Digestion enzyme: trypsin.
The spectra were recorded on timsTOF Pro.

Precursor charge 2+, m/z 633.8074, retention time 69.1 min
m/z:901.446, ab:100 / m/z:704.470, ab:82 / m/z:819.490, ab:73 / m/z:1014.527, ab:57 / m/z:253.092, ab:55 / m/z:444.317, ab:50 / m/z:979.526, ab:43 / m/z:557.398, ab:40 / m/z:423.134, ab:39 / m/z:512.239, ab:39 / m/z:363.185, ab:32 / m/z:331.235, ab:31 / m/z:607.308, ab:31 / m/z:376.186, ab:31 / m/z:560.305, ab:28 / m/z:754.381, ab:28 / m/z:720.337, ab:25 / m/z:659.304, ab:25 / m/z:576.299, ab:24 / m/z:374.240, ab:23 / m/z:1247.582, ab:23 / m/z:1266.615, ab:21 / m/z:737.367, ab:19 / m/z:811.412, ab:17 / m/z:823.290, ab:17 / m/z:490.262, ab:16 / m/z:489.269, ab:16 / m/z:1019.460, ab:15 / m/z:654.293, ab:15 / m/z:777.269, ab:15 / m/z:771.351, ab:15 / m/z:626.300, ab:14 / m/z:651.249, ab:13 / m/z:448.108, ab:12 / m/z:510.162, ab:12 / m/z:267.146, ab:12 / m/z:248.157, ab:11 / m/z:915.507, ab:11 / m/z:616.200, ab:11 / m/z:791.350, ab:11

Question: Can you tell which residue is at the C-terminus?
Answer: The residue is lysine (K).

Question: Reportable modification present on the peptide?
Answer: Yes, the peptide carries carbamidomethylation on C4.

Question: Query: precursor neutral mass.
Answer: 1265.600 Da, which is the difference m/z − 1.00728 multiplied by 2.

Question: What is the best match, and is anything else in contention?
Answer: GDDC(+57.02)DFLIAIK - confident

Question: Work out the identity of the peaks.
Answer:
| m/z | ion |
|---|---|
| 331.235 | y3 |
| 374.240 | internal FLI |
| 376.186 | internal DFL |
| 423.134 | internal C(+57.02)DF |
| 444.317 | y4 |
| 448.108 | b4 |
| 489.269 | internal DFLI |
| 490.262 | y8 2+ |
| 557.398 | y5 |
| 704.470 | y6 |
| 819.490 | y7 |
| 823.290 | b7 |
| 979.526 | y8 |

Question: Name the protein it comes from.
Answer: Galectin-3-binding protein (LG3BP, B5X3W8, Salmo salar), residues 170 to 180 (other genes whose proteins hold it: 1).

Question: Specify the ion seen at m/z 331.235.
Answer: Assignment for m/z 331.235: y3, i.e. the last 3 residues (AIK), charge 1+.

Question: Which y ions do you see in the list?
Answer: y3, y4, y5, y6, y7 and y8.